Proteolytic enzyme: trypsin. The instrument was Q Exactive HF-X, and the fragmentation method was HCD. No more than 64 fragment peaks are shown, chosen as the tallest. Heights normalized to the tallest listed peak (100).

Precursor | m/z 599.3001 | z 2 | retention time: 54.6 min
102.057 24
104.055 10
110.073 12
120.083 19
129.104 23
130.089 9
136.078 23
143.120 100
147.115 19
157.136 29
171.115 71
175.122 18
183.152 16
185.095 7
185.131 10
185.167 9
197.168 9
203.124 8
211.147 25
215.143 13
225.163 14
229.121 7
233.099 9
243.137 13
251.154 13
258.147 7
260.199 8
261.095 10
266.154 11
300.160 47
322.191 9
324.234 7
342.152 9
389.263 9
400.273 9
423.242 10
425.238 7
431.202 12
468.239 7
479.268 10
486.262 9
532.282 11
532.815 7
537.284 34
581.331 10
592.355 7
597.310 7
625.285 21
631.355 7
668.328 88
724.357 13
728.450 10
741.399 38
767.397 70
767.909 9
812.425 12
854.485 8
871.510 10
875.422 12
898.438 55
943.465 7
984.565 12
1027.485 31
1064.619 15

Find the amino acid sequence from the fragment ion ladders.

The precursor ion (m/z 599.3001, charge 2+) has a neutral mass of 1196.586 Da.

From a start of water plus a proton (19.018), the y ions read from the C-terminal end:
y1 175.122: +156.104 = R
y2 322.191: +147.069 = F
y3 423.242: +101.051 = T
y4 537.284: +114.042 = N
y5 668.328: +131.044 = M
y6 767.397: +99.069 = V
y7 898.438: +131.041 = M
y8 1027.485: +129.047 = E
The whole peptide (MH+) lies 170.11 above the last y ion, matching possibly A + V, or G + L/I

b series, read from the N-terminus, starting from a proton (1.007):
b2 171.115: +170.108 = possibly A + V, or G + L/I
b3 300.160: +129.045 = E
b4 431.202: +131.042 = M

Together the steps give <gap 170.108>EMVMNTFR, with each open stretch written as its mass.

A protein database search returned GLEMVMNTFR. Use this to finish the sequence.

GL weighs 170.106, for the gap of 170.108.
Its calculated mass is 1196.568 Da, and the precursor gives 1196.586.

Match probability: 0.99
Labelled peaks: 102.057 (immonium E), 104.055 (immonium M), 120.083 (immonium F), 143.120 (a(2)), 171.115 (b(2)), 175.122 (y(1)), 215.143 (LE-28 internal), 233.099 (EM-28 internal), 243.137 (LE internal), 261.095 (EM internal), 300.160 (b(3)), 322.191 (y(2)), 423.242 (y(3)), 431.202 (b(4)), 537.284 (y(4)), 668.328 (y(5)), 767.397 (y(6)), 898.438 (y(7)), 1027.485 (y(8))